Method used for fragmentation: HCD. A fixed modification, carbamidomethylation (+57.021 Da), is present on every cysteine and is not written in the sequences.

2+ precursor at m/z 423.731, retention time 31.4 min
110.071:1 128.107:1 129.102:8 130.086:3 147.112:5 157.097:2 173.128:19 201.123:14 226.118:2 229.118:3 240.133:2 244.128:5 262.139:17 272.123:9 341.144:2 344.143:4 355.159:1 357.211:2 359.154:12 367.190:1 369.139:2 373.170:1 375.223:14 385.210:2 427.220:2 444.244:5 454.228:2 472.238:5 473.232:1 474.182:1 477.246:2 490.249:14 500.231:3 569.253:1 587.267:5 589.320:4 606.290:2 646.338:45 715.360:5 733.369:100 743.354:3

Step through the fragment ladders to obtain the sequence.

With a charge of 2+, the precursor at m/z 423.731 amounts to 845.447 Da as a neutral molecule.

y ions: C-terminus first, starting mass water plus a proton (19.018):
y1 147.112: +128.094 = K
y2 262.139: +115.027 = D
y3 375.223: +113.084 = L/I
y4 490.249: +115.026 = D
y5 589.320: +99.071 = V
y6 646.338: +57.018 = G
y7 733.369: +87.031 = S
From: last y ion; to: whole peptide (MH+); difference: 113.09 = L/I

b ladder as read from the N-terminus, with a proton (1.007) as the base:
b2 201.123: +200.116 = a gap that fits L/I + S, or T + V (order open)
b? 357.211: +156.088 = a gap that fits R, or G + V (order open)
b? 472.238: +115.027 = D
From the last b ion up to MH+ less water: 356.21 = a stretch that the mass alone does not identify

The matched peptide reads ISGVDLDK and has a calculated mass of 845.449 Da. The ladders do not distinguish L from I.

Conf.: almost certain, 99%
Interpreted peaks: y1-H2O = 129.102, y1-NH3 = 130.086, y1 = 147.112, int GV = 157.097, a2 = 173.128, b2 = 201.123, int DL = 229.118, b3-H2O = 240.133, y2-H2O = 244.128, y2 = 262.139, int GVD = 272.123, int DLD = 344.143, b4 = 357.211, int SGVD = 359.154, y7++ = 367.190, y3 = 375.223, int GVDL = 385.210, a5 = 444.244, b5-H2O = 454.228, b5 = 472.238, y4 = 490.249, y5 = 589.320, y6 = 646.338, y7-H2O = 715.360, y7 = 733.369